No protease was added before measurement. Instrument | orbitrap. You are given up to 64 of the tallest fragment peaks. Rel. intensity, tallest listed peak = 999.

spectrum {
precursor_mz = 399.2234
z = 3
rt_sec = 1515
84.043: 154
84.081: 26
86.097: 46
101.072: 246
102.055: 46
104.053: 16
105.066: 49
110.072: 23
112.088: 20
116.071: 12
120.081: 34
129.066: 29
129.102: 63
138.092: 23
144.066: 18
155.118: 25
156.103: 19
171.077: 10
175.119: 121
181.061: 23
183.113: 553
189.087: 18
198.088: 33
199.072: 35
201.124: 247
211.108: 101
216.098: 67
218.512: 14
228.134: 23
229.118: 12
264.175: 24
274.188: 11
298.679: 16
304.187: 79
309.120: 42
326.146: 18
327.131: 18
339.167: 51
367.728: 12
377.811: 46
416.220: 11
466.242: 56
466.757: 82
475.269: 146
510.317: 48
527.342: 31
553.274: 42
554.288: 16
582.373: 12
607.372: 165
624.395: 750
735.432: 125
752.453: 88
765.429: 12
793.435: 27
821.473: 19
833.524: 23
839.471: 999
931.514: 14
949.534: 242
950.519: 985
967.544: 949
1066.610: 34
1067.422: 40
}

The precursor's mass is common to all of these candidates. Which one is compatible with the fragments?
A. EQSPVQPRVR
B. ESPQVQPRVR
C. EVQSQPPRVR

Candidate C. Looking at matched b and y ions, we get 5 for A, 5 for B and 9 for C.

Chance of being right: 0.99
Fragment assignments: 84.043: Imm-E-H2O, 101.072: Imm-Q, 102.055: a1, 112.088: Imm-R-NH3, 175.119: y1, 198.088: int. QS-H2O, 201.124: a2, 211.108: b2-H2O, 216.098: int. QS, 228.134: int. VQ, 229.118: b2, 264.175: y4 2+, 274.188: y2, 304.187: y5-NH3 2+, 339.167: b3-H2O, 475.269: y8-H2O 2+, 510.317: y4-NH3, 527.342: y4, 607.372: y5-NH3, 624.395: y5, 735.432: y6-NH3, 752.453: y6, 821.473: y7-H2O, 949.534: y8-H2O, 950.519: y8-NH3, 967.544: y8, 1066.610: y9